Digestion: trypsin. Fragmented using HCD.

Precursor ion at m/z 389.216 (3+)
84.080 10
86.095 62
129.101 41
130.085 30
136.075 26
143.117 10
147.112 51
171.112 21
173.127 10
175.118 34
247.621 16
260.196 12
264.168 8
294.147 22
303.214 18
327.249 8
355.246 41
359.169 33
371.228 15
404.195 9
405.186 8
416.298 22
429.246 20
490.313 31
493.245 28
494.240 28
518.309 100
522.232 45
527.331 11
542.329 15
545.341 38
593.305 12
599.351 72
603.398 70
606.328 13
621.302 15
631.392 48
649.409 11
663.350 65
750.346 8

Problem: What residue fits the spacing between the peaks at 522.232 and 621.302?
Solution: The gap amounts to 99.070; the matching residue is valine (V) at residue mass 99.068.

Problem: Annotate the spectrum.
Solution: {"y1 +R": 175.118, "y2 +K": 303.214, "y3 +L": 416.298, "y4 +E": 545.341, "b3 +SRD": 359.169, "b4 +Y": 522.232, "b5 +V": 621.302, "b6 +E": 750.346, "y4-H2O": 527.331, "y4-H2O++": 264.168, "a4": 494.240, "a5": 593.305, "ELK internal": 371.228, "imm. K-NH3": 84.080, "imm. L/I": 86.095, "imm. Y": 136.075}

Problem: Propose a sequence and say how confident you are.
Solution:
1. SRDYVELKR [0.99]

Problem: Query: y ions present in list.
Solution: y1, y2, y3 and y4.

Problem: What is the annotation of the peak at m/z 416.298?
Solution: The signal at m/z 416.298 corresponds to y3, namely the last 3 residues (LKR), charge 1+.

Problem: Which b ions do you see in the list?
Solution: b3, b4, b5 and b6.